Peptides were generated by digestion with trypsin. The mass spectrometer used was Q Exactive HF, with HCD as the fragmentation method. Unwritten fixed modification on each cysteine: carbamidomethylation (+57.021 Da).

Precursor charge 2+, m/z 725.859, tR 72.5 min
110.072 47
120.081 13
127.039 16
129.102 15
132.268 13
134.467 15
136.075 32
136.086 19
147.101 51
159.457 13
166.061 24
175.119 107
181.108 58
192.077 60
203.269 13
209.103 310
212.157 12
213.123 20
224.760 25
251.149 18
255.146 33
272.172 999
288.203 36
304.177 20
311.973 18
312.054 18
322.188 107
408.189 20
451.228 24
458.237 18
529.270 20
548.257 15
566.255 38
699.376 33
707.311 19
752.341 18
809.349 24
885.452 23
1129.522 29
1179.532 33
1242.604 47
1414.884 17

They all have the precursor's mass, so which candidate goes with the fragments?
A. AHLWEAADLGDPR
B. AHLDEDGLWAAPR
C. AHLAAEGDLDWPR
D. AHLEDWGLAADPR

AHLEDWGLAADPR, labeled D.

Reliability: secure
Assignments: 110.072 = immonium H, 175.119 = y(1), 181.108 = a(2), 209.103 = b(2), 251.149 = int. HL, 255.146 = y(2)-NH3, 272.172 = y(2), 304.177 = b(3)-H2O, 322.188 = b(3), 451.228 = b(4), 458.237 = y(4), 529.270 = y(5), 566.255 = b(5), 699.376 = y(7), 752.341 = b(6), 809.349 = b(7), 885.452 = y(8), 1129.522 = y(10), 1179.532 = b(11), 1242.604 = y(11)